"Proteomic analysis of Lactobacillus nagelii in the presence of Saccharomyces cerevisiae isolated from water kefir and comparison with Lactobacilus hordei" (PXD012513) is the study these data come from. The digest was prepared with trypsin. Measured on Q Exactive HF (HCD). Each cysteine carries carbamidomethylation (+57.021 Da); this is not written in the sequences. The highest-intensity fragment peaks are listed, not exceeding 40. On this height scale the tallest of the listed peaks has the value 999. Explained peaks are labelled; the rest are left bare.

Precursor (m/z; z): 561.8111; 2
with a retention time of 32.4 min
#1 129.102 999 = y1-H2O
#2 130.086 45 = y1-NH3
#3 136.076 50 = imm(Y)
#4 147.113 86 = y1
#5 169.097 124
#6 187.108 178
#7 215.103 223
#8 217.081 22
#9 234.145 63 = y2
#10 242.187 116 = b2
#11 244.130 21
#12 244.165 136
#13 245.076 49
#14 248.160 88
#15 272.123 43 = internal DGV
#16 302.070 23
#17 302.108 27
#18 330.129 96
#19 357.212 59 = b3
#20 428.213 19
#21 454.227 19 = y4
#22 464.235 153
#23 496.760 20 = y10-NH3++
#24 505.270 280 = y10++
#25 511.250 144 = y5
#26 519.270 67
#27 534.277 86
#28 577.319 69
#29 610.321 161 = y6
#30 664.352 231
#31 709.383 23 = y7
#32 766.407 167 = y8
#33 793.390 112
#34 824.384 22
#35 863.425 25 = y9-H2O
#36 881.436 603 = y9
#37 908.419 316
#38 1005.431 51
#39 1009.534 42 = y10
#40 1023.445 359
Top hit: IKDGVVGGYSK - 99%
Calculated mass: 1121.6081 Da | Precursor error: -0.4 ppm | Matched intensity: 54% | Bond coverage: 9 of 10 | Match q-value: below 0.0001 | Protein match: Uncharacterized protein (BSQ49_09855, A0A3S6QQW6) | Location: 24-34 | Precursor neutral mass: 1121.608 Da | Order taken from the database: G8-Y9
Probable co-eluting peptide: VDDESLSETK (2+, m/z 561.76): b2 = 215.103, y2 = 248.160, b3 = 330.129, y4 = 464.235, y5 = 577.319, y6 = 664.352, y7 = 793.390, y8 = 908.419, y9 = 1023.445